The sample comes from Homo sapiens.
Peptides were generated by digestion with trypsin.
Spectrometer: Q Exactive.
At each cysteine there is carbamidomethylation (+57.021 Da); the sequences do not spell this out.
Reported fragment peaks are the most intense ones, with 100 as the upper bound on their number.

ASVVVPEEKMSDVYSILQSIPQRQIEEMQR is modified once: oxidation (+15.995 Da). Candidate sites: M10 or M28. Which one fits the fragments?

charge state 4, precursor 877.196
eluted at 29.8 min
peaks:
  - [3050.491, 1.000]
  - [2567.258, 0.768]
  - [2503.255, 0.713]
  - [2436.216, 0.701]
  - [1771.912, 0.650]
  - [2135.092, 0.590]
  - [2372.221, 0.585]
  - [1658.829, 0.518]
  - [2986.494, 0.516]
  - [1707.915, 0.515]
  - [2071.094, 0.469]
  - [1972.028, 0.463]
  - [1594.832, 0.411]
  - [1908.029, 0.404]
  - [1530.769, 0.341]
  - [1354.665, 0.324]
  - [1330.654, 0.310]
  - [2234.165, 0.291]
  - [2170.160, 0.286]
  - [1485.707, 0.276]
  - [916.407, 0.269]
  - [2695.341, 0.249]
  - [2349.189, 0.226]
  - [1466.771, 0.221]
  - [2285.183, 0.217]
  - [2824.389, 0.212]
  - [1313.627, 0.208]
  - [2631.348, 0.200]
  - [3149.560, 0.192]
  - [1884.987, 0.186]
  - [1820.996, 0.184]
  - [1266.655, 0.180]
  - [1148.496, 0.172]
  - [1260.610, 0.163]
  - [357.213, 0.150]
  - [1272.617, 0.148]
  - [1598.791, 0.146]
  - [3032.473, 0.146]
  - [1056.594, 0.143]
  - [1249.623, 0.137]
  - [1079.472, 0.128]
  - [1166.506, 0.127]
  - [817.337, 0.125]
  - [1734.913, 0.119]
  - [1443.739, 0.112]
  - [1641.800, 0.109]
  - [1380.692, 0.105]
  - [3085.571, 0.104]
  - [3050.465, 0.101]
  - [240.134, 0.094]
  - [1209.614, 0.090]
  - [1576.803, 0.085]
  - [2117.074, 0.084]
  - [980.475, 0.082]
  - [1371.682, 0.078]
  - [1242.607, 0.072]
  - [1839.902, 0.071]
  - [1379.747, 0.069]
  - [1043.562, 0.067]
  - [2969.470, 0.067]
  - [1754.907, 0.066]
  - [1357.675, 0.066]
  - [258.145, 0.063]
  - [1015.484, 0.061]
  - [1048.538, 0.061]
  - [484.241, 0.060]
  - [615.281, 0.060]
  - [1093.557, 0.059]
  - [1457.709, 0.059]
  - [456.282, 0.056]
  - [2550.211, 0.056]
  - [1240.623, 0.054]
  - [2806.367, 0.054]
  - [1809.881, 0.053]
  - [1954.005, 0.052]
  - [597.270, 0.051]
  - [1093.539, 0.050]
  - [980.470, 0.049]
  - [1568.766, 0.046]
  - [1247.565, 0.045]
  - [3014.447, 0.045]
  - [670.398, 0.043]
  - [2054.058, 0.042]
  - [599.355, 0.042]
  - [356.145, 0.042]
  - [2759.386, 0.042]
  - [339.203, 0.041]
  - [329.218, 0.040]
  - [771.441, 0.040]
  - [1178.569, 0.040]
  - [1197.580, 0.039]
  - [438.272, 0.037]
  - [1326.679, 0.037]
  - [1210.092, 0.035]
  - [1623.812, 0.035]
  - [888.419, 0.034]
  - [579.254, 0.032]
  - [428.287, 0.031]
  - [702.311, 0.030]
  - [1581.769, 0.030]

y14 at 1771.912, y17 at 2135.092 and y20 at 2436.216 can be matched with the modification on M28, but not with it on M10. M28 carries the modification: ASVVVPEEKMSDVYSILQSIPQRQIEEM[+15.9949]QR.

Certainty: high, 99%
What each peak is: b3-H2O (240.134) | b3 (258.145) | a4 (329.218) | b4-H2O (339.203) | int(PEE) (356.145) | b4 (357.213) | a5 (428.287) | b5-H2O (438.272) | b5 (456.282) | int(PEEK) (484.241) | y4 (579.254) | int(PEEKM) (615.281) | int(PEEKMS) (702.311) | y20-H2O^2 (1209.614) | y20-NH3^2 (1210.092) | y10-CH4SO (1266.655) | b12 (1272.617) | y10-NH3 (1313.627) | y10 (1330.654) | b13-NH3 (1354.665) | b13 (1371.682) | y11-CH4SO (1379.747) | y11 (1443.739) | y12-CH4SO (1466.771) | y12 (1530.769) | y13-CH4SO (1594.832) | y13-NH3 (1641.800) | y13 (1658.829) | y14-CH4SO (1707.915) | y14 (1771.912) | y15-CH4SO (1820.996) | y15 (1884.987) | y16-CH4SO (1908.029) | y16-H2O (1954.005) | y16 (1972.028) | y17-CH4SO (2071.094) | y17-H2O (2117.074) | y17 (2135.092) | y18-CH4SO (2170.160) | y18 (2234.165) | y19-CH4SO (2285.183) | y19 (2349.189) | y20-CH4SO (2372.221) | y20 (2436.216) | y21-CH4SO (2503.255) | y21 (2567.258) | y22-CH4SO (2631.348) | y22 (2695.341) | y23-H2O (2806.367) | y23 (2824.389) | y25-CH4SO (2986.494) | y25-H2O (3032.473) | y25 (3050.491) | y26-CH4SO (3085.571) | y26 (3149.560)